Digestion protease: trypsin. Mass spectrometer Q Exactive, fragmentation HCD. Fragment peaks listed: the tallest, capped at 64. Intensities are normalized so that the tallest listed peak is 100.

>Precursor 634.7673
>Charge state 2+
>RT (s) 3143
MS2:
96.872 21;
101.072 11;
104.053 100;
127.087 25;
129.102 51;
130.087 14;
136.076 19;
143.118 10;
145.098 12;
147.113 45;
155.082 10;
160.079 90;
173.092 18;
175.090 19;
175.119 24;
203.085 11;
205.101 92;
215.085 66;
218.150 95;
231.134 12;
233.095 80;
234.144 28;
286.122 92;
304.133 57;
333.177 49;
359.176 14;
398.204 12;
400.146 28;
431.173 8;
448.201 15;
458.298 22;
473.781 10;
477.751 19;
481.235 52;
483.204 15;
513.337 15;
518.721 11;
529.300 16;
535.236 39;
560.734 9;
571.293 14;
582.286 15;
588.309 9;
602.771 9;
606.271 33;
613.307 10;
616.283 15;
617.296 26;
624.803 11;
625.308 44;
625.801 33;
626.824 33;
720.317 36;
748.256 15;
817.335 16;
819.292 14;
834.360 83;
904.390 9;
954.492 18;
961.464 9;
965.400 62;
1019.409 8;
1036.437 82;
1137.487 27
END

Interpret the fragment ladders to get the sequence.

Precursor: m/z 634.7673; charge: 2+; neutral mass: 1267.520 Da.

Series: y; read from: C-terminus; start: water plus a proton (19.018):
y1 147.113: +128.095 = K
y2 218.150: +71.037 = A
y3 333.177: +115.027 = maybe D
y4 448.201: +115.024 = D
y5 535.236: +87.035 = S
y6 606.271: +71.035 = A
y7 720.317: +114.046 = N
y8 834.360: +114.043 = N
y9 965.400: +131.040 = M
y10 1036.437: +71.037 = A
y11 1137.487: +101.050 = T
Last y -> MH+ (whole peptide): 131.04 = M

The b-ion series, read from the N-terminus, with a start of 1.007 (one proton):
b2 233.095: +232.088 = perhaps M + T (order unknown)
b3 304.133: +71.038 = A

The steps fix MTAMNNASD<115.027>AK, where a mass stands for residues that they leave open.

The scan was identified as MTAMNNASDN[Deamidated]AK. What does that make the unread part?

N[Deamidated] weighs 115.027, for the gap of 115.027.
The whole peptide comes to 1267.517 Da, against 1267.520 measured.

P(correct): 99%
Fragment ions: 104.053 M immonium; 129.102 y1-H2O; 130.087 y1-NH3; 145.098 int TA-CO; 147.113 y1; 155.082 int TA-H2O; 173.092 int TA; 175.090 int AM-CO; 203.085 int AM; 205.101 a2; 215.085 b2-H2O; 218.150 y2; 233.095 b2; 286.122 b3-H2O; 304.133 b3; 333.177 y3; 431.173 y4-NH3; 448.201 y4; 483.204 y9^2+; 518.721 y10^2+; 535.236 y5; 560.734 y11-NH3^2+; 606.271 y6; 720.317 y7; 817.335 y8-NH3; 834.360 y8; 965.400 y9; 1019.409 y10-NH3; 1036.437 y10; 1137.487 y11